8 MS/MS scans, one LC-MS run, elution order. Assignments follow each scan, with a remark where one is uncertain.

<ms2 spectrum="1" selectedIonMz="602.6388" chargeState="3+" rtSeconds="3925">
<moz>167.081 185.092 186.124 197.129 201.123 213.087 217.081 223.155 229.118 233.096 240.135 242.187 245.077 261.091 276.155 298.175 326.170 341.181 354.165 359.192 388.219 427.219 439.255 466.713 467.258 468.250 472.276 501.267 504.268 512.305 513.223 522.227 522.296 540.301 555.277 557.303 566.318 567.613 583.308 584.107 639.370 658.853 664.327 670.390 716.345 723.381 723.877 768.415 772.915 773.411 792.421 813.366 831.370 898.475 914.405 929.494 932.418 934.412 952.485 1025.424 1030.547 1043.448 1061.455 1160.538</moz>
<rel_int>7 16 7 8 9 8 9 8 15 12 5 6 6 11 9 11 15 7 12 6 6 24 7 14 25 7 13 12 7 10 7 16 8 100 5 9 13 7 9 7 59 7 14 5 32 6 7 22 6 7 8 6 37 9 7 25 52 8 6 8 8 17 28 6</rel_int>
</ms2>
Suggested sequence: EMVETGKTPSQIVEEK via the M+1 peak (90%)
Mods: none
Explained intensity: 12%
Bonds covered: 7 of 15
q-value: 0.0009
Precursor neutral mass: 1804.895 Da (M+1 peak)
Fragment ions:
a(2)	233.096
b(2)	261.091
y(2)	276.155
y(4)	504.268
y(12)++	658.853
y(13)++	723.381
y(13)++ M+1	723.877
y(14)++	772.915
y(14)++ M+1	773.411
y(8)	929.494
y(9)	1030.547

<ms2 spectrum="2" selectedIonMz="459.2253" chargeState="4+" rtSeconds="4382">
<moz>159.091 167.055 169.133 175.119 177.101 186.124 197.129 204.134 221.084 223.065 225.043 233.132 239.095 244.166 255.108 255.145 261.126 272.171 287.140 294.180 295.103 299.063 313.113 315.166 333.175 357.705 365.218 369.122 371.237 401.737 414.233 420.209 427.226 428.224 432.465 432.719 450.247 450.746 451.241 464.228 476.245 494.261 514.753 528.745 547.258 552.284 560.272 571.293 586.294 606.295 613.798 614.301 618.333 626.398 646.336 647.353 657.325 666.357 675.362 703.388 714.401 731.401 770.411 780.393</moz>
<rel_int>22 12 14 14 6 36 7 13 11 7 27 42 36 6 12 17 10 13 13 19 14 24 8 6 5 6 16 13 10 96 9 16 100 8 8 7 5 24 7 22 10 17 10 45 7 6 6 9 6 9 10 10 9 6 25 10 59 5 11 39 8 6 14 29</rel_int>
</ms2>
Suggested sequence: RFGSQVHDEIGWSEGK via the M+2 peak (90%)
Mods: none
Explained intensity: 19%
Bonds covered: 7 of 15
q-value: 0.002
Precursor neutral mass: 1832.872 Da (M+2 peak)
Fragment ions:
W immonium	159.091
y(2)-H2O	186.124
y(2)	204.134
y(3)-H2O	315.166
y(3)	333.175
y(4)	420.209
b(8)++	464.228
b(9)++	528.745
y(5)	606.295
b(11)++	613.798
b(11)++ M+1	614.301
b(6)	675.362

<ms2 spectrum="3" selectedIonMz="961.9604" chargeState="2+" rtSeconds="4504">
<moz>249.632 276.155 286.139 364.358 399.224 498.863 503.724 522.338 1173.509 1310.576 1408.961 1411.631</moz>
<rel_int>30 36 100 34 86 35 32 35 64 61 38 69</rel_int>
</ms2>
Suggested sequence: unidentified
Precursor neutral mass: 1921.906 Da

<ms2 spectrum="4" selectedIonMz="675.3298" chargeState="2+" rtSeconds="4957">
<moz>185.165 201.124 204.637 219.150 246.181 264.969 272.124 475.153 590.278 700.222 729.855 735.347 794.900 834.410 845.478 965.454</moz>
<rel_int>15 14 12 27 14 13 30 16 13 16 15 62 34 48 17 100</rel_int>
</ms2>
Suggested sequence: VDGIMVGC(+57.02)E(+14.02)TVR (35%) / none of these (65%)
Precursor neutral mass: 1348.645 Da
Fragment ions:
internal TV	201.124
b(3)	272.124
y(6)	735.347
y(7)	834.410
y(8)	965.454

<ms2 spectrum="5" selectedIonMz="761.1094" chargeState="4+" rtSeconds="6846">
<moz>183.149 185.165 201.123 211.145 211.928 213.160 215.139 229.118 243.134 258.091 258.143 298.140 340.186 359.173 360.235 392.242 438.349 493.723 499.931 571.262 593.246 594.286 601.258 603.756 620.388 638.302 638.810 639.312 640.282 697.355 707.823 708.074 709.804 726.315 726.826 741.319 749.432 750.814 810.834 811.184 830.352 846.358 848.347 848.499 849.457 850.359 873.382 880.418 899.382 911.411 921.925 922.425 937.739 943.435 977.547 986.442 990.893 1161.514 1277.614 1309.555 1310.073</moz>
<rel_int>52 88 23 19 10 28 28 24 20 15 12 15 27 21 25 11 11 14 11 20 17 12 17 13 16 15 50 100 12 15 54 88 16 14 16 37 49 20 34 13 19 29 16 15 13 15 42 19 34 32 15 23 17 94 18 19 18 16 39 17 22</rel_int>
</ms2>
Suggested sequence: VIPLEQC(+57.02)SRDPYGDSDAC(+57.02)EVEFLGRK via the M+1 peak (90%)
Mods: carbamidomethylation on C7 and carbamidomethylation on C18
Explained intensity: 47%
Bonds covered: 10 of 25
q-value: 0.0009
Precursor neutral mass: 3040.408 Da (M+1 peak)
Fragment ions:
a(2)	185.165
b(2)	213.160
internal PLE	340.186
y(3)	360.235
y(5)	620.388
b(11)-H2O++	639.312
y(24)++++	707.823
y(24)++++ M+1	708.074
y(6)	749.432
y(21)+++	830.352
y(7)	848.499
y(15)++	873.382
y(16)++	921.925
y(16)++ M+1	922.425
y(24)+++	943.435
y(8)	977.547
b(11)-H2O	1277.614
y(22)++	1309.555

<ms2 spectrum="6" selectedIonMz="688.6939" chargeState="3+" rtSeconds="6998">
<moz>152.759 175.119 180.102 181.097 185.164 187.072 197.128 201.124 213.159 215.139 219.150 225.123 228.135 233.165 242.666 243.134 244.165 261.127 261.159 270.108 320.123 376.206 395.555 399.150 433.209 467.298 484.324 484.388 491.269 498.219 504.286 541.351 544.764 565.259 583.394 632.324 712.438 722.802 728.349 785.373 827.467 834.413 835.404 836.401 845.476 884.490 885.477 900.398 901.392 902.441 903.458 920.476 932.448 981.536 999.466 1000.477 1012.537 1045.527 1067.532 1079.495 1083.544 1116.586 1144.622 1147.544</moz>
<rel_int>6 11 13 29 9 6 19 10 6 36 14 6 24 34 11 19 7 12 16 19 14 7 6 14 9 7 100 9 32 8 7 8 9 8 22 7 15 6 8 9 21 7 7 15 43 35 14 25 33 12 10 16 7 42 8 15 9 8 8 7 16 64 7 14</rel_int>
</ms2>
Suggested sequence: ELLSKYE(+57.02)YPGDEVPVIR (45%) / ELLSK(+57.02)YEYPGDEVPVIR (15%) / none of these (40%)
Precursor neutral mass: 2063.060 Da
Fragment ions for the first candidate:
y(1)	175.119
a(2)	215.139
b(2)-H2O	225.123
y(4)++	242.666
b(2)	243.134
internal PGD	270.108
internal PGDE	399.150
y(4)-NH3	467.298
y(4)	484.324
y(9)++	491.269
internal PGDEV	498.219
internal SKYE(+57.02)	565.259
y(5)	583.394
y(6)	712.438
y(7)	827.467
y(8)	884.490
b(7)-NH3	903.458
b(7)	920.476
y(9)	981.536
b(8)	1083.544

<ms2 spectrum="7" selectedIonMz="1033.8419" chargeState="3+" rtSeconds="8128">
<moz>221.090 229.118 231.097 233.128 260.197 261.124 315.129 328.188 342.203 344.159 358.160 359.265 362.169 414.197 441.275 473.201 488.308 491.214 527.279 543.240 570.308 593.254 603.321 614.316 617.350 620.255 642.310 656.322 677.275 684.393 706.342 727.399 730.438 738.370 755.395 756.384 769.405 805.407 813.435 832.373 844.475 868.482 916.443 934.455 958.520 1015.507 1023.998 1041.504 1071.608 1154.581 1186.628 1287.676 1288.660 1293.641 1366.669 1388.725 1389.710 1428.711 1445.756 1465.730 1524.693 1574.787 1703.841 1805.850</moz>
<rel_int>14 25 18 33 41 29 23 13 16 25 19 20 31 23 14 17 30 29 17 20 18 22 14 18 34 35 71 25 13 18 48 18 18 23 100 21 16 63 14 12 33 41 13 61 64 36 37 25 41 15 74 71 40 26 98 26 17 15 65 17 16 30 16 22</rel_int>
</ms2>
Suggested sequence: GYEDKIVEVPYTEEGTTDLNNLEEVLK via the M+2 peak (99%)
Mods: none
Explained intensity: 60%
Bonds covered: 20 of 26
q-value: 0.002
Precursor neutral mass: 3098.504 Da (M+2 peak)
Fragment ions:
b(2)	221.090
internal VE	229.118
internal TE	231.097
internal PY-CO	233.128
y(2)	260.197
internal PY	261.124
internal VEV	328.188
internal IVE	342.203
internal PYT-H2O	344.159
internal EEV	358.160
y(3)	359.265
internal PYT	362.169
y(4)	488.308
internal PYTE	491.214
b(5)	593.254
y(5)	617.350
internal PYTEE	620.255
internal PYTEEG	677.275
b(6)	706.342
y(6)	730.438
b(7)	805.407
y(7)	844.475
b(8)-H2O	916.443
b(8)	934.455
y(8)	958.520
b(9)-H2O	1015.507
y(18)-H2O++	1023.998
y(9)	1071.608
y(10)	1186.628
y(11)	1287.676
b(11)	1293.641
y(12)	1388.725
y(13)-NH3	1428.711
y(13)	1445.756
y(14)	1574.787
y(15)	1703.841

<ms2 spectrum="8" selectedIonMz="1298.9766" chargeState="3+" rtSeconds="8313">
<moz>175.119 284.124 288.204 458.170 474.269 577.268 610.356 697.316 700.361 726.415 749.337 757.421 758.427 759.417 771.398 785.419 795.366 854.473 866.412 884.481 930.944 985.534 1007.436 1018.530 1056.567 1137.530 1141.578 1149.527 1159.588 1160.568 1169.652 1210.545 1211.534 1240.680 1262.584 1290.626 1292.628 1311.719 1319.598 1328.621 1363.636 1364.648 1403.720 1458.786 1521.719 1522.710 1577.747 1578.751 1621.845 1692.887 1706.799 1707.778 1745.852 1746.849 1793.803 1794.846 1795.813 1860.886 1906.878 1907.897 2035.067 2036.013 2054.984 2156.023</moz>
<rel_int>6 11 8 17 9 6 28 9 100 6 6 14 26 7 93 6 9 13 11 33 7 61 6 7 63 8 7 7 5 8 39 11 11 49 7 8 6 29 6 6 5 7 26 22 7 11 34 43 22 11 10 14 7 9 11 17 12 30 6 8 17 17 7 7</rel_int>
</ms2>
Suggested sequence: IKGGQELQGTEVYC(+71.04)PADPSSAAYFAALATLAPEGEIR (90%)
Mods: propionamide on C14
Explained intensity: 72%
Bonds covered: 21 of 36
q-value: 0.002
Precursor neutral mass: 3893.908 Da
Fragment ions:
y(1)	175.119
internal PAD	284.124
y(2)	288.204
internal C(+71.04)PAD	458.170
y(4)	474.269
y(6)	700.361
b(7)	726.415
y(7)	771.398
b(8)	854.473
y(8)	884.481
b(17)++	930.944
y(9)	985.534
y(10)	1056.567
b(22)++	1137.530
b(11)	1141.578
y(23)++	1159.588
y(11)	1169.652
b(23)-NH3++	1210.545
y(12)	1240.680
b(24)++	1292.628
y(13)	1311.719
b(25)-NH3++	1319.598
b(26)++	1363.636
b(13)	1403.720
y(14)	1458.786
b(14)	1577.747
b(14) M+1	1578.751
y(15)	1621.845
y(16)	1692.887
b(16)	1745.852
b(16) M+1	1746.849
b(17)	1860.886
y(20)	2035.067

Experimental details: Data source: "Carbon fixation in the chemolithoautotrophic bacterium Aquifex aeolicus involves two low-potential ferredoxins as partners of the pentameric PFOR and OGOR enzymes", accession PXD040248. Taxonomy: Aquifex aeolicus. Sample conditions: strain: VF5; material: cells; medium: SME mineral medium with H2/CO2 and thiosulfate; time: late exponential phase; extract: soluble fraction. Proteins were proteolysed with trypsin. The measurements used Q Exactive as the mass spectrometer and HCD for fragmentation.